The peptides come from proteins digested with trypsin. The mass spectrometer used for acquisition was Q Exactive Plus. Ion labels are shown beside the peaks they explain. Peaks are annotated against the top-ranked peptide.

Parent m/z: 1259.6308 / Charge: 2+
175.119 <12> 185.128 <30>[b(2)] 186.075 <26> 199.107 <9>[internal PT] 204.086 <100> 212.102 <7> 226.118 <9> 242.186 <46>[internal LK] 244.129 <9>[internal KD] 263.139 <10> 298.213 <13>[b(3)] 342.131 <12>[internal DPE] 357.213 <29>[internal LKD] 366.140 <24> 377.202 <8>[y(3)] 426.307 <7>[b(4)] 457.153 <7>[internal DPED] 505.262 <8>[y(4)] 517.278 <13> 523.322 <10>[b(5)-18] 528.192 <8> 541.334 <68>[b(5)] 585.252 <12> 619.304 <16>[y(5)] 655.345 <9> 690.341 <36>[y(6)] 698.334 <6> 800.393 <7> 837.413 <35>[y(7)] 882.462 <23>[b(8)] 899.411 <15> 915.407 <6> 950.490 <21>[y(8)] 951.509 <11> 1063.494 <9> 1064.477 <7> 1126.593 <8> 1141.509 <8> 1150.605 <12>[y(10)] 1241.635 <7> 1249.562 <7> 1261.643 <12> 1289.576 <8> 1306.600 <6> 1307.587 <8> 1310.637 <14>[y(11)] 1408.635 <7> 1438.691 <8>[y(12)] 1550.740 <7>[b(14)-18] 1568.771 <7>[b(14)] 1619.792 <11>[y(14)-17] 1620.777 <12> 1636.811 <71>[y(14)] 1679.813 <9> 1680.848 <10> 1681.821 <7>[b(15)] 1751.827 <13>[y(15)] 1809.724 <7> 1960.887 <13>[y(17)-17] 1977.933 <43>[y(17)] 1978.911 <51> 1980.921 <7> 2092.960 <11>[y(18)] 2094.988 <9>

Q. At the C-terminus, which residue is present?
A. Lysine (K)

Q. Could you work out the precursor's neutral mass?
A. 2517.247 Da, obtained as 2 × (m/z − 1.00728).

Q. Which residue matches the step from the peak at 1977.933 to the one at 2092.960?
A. Spacing 115.027 -> aspartate (D), residue mass 115.027.

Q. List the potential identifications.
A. AILKDPEDPTQC[Carbamidomethyl]SLLFANQTEK [very high, 99%]

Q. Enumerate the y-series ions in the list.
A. y3, y4, y5, y6, y7, y8, y10, y11, y12, y14, y15, y17 and y18.

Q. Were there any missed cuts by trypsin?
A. After K4; 1 in total.

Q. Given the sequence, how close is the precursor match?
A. Taking 1259.6283 as the calculated m/z, the error equals +2.0 ppm.